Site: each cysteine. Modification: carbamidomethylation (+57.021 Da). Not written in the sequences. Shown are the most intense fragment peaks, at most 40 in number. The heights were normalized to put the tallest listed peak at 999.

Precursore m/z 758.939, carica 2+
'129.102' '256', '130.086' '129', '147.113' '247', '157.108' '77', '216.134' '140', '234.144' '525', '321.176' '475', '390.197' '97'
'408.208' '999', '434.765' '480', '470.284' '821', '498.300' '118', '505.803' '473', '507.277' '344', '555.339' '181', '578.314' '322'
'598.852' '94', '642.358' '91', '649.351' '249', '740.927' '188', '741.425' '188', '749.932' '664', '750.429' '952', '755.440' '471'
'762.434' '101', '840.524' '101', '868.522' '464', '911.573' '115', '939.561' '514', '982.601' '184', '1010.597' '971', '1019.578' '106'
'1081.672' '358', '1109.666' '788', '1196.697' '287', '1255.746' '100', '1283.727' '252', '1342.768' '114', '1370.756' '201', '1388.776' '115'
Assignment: REIVSGLLAAVSSSK (99%)
PTMs: none
Molecular formula: C65H117N19O22
Calculated mass: 1515.8621 Da
Bond coverage: 10 of 14
Protein: Protein ITPRID2 (ITPRID2, P28290)
Residues: 1236-1250
Taxon: Homo sapiens
Ions assigned:
y1 +K	147.11
y2 +S	234.14
y3 +S	321.18
y4 +S	408.21
y5 +V	507.28
y6 +A	578.31
y7 +A	649.35
y8 +L	762.43
y11 +SGL	1019.58
b4	498.30
b6 +SG	642.36
b7 +L	755.44
b8 +L	868.52
b8^2	434.77
b9 +A	939.56
b9^2	470.28
b10 +A	1010.60
b10^2	505.80
b11 +V	1109.67
b11^2	555.34
b12 +S	1196.70
b12^2	598.85
b13 +S	1283.73
b14 +S	1370.76
y1-H2O	129.10
y1-NH3	130.09
y2-H2O	216.13
y4-H2O	390.20
a8	840.52
a10	982.60
a11	1081.67
a14	1342.77
p-H2O^2	749.93
p-NH3^2	750.43

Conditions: Species sampled: Homo sapiens. The peptides come from proteins digested with trypsin. MS/MS fragmentation: HCD.